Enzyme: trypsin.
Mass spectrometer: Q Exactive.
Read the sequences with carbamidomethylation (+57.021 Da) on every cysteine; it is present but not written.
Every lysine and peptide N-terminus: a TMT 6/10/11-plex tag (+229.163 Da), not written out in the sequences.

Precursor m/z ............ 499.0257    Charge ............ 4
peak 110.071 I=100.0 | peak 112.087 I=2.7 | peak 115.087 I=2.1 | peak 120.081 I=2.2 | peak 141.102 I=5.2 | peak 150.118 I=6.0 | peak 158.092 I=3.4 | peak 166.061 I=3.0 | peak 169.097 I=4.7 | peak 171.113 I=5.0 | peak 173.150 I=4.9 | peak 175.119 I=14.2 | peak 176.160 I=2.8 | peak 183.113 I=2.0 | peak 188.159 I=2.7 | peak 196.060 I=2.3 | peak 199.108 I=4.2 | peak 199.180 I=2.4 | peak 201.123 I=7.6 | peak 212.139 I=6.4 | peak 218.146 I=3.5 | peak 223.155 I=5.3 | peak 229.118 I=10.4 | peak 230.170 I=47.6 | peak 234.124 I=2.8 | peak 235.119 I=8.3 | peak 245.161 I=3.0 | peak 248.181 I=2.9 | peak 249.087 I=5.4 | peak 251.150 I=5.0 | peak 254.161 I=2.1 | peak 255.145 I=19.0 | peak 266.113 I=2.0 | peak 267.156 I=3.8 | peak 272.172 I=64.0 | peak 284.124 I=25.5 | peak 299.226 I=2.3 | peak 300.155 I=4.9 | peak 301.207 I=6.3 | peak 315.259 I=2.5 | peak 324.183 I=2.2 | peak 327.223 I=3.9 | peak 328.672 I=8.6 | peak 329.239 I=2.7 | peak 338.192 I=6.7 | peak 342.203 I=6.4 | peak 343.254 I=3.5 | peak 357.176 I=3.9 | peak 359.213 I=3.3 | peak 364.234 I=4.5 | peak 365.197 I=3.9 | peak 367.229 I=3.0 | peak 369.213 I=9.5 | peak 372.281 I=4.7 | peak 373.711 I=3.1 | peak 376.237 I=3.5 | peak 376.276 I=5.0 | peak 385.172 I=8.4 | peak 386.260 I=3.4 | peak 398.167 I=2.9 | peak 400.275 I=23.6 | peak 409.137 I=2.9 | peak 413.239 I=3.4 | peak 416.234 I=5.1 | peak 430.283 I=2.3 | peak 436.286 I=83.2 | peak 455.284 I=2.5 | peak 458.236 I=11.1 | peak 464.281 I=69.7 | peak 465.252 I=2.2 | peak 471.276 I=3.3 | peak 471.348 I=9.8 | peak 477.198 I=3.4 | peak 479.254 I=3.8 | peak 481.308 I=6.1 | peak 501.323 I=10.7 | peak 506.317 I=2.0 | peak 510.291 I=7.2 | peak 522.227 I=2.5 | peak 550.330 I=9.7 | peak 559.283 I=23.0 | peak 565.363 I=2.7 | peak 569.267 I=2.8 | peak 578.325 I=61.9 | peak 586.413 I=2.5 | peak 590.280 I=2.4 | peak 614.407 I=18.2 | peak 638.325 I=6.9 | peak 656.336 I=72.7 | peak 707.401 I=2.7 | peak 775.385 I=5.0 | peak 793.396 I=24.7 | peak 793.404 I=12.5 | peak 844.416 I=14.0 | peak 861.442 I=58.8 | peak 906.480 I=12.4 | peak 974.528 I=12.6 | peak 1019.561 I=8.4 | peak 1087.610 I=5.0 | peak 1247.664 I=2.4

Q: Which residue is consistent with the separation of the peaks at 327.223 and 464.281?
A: Measured gap 137.058 versus residue mass 137.059: a match to histidine (H).

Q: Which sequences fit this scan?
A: PHNPADILLHPTGEPR
Assignment confidence: 0.99
Could also be: n/a

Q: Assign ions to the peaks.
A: 175.119: y_1; 272.172: y_2; 458.236: y_4; 559.283: y_5; 656.336: y_6; 328.672: y_6++; 793.396: y_7; 906.480: y_8; 1019.561: y_9; 1247.664: y_11; 327.223: b_1; 464.281: b_2; 578.325: b_3; 338.192: b_4++; 373.711: b_5++; 861.442: b_6; 974.528: b_7; 1087.610: b_8; 158.092: y_1-NH3; 254.161: y_2-H2O; 255.145: y_2-NH3; 638.325: y_6-H2O; 775.385: y_7-H2O; 365.197: b_5-NH3++; 844.416: b_6-NH3; 479.254: b_7-NH3++; 299.226: a_1; 436.286: a_2; 550.330: a_3; 141.102: internal PA-CO; 169.097: internal PA; 171.113: internal PT-CO; 199.108: internal PT; 201.123: internal DI-CO; 223.155: internal LH-CO; 229.118: internal DI; 235.119: internal HP; 251.150: internal LH; 284.124: internal PAD; 300.155: internal ADI; 342.203: internal DIL; 364.234: internal LLH; 385.172: internal PTGE; 398.167: internal NPAD; 413.239: internal ADIL; 455.284: internal DILL; 510.291: internal PADIL; 110.071: immonium H; 112.087: immonium R-NH3; 230.170: whole tag

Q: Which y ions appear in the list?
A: y1, y2, y4, y5, y6, y7, y8, y9 and y11.